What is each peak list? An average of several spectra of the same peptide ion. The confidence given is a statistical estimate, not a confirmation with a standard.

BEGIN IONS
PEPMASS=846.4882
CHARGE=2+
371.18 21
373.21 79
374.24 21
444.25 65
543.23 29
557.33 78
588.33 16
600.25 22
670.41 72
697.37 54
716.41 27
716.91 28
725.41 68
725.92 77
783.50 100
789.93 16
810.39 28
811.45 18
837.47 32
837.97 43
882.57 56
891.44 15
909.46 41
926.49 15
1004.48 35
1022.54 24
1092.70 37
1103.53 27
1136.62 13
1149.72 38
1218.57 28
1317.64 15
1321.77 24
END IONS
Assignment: LEQGDGPIVLILAPTR (confidence 0.99)
Modifications: none
Molecular formula: C76H130N20O23
Calculated mass: 1690.9618 Da
Explained intensity: 81%
Bond coverage: 11 of 15
Order not fixed by the main ion series: G4-D5, P7-I8, P14-R16
Peak labels: 371.18 is b3; 373.21 is y3; 444.25 is y4; 543.23 is b5; 557.33 is y5; 600.25 is b6; 670.41 is y6; 716.41 is y14-H2O 2+; 716.91 is y14-H2O 2+ isotope; 725.41 is y14 2+; 725.92 is y14 2+ isotope; 783.50 is y7; 789.93 is y15 2+; 810.39 is b8; 837.47 is precursor-H2O 2+; 837.97 is precursor-NH3 2+; 882.57 is y8; 891.44 is b9-H2O; 909.46 is b9; 1022.54 is b10; 1092.70 is y10; 1149.72 is y11; 1321.77 is y13

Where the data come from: Sample source (organism): Zea mays. Method used for fragmentation: CID.